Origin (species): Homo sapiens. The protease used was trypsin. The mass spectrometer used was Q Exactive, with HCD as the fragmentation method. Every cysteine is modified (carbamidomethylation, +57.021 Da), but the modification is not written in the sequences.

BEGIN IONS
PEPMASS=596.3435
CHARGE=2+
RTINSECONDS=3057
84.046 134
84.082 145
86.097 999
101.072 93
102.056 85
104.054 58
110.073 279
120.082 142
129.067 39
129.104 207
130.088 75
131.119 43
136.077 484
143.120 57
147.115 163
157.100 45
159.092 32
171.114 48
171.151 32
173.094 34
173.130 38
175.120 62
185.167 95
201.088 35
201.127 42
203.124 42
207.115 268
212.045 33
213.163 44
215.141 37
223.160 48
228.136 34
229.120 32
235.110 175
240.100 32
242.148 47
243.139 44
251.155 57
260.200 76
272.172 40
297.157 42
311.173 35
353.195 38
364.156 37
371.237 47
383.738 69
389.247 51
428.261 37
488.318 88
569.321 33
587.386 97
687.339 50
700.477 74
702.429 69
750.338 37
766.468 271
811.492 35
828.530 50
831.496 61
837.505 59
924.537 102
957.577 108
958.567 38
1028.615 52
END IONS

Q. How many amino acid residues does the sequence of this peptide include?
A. Length: 10 residues.

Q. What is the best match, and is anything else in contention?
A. YAEQLVVELK
Match confidence: high, 99%
Alternative assignments: none found

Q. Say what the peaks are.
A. imm E-H2O (84.05); imm K-NH3 (84.08); imm L/I (86.10); imm Q (101.07); imm E (102.06); y1-H2O (129.10); y1-NH3 (130.09); imm Y (136.08); y1 (147.12); internal LV-CO (185.17); internal VE-CO (201.13); a2 (207.12); internal LV (213.16); internal EL-CO (215.14); internal VE (229.12); b2 (235.11); internal EL (243.14); y2 (260.20); b3 (364.16); y3-H2O (371.24); y3 (389.25); y4 (488.32); y5 (587.39); b6-NH3 (687.34); y6 (700.48); y7 (828.53); y8 (957.58); y9 (1028.62)

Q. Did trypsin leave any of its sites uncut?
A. No missed sites.